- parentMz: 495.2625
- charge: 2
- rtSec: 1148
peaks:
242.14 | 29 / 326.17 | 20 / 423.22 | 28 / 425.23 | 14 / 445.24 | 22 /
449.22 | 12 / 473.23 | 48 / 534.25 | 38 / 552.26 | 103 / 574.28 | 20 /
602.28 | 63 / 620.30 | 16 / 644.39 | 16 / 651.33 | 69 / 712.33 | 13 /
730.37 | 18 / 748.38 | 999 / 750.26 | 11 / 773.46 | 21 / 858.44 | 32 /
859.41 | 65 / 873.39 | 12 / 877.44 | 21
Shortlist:
#1 LQPVEFEK (99%)
Modifications: none; Precursor mass error: -12.6 ppm; Intensity explained: 90%; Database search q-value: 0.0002; Taxon: Periconia digitata; Measured neutral mass: 988.510 Da; Order taken from the database: L1-Q2, F6-K8
Marked peaks:
423.22: y3
552.26: y4
651.33: y5
326.17: y5(2+)
748.38: y6
242.14: b2
534.25: y4-18
730.37: y6-18
858.44: y7-18
859.41: y7-17
473.23: internal PVEF
602.28: internal PVEFE

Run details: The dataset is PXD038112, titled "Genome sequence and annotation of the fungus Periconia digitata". Organism of origin: Periconia digitata. Conditions of this sample: strain: Y3 (CNCM I-4278); material: mycelium. Protease: trypsin. The peptides were measured on timsTOF Pro.